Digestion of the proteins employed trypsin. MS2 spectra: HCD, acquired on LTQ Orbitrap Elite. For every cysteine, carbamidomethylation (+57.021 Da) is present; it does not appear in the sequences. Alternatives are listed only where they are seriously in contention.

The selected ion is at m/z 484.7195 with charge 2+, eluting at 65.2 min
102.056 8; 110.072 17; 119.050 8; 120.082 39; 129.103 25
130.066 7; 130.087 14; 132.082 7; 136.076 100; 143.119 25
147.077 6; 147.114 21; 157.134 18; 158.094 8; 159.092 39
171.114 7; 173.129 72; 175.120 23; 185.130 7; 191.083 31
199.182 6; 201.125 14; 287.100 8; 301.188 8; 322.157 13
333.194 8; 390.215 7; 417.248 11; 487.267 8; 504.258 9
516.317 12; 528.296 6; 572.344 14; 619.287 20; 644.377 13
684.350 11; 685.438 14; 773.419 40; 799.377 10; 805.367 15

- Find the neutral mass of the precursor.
  967.424 Da, i.e. (m/z − 1.00728) × 2.

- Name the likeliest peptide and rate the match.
  YWDNGWK
Chance of being right: 0.99

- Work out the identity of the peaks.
  - y1, 147.114
- y2, 333.194
- y3, 390.215
- y4, 504.258
- y5, 619.287
- y6, 805.367
- y1-H2O, 129.103
- y1-NH3, 130.087
- a2, 322.157
- internal DNG, 287.100
- imm(Y), 136.076
- imm(W), 159.092

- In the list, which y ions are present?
  y1, y2, y3, y4, y5 and y6.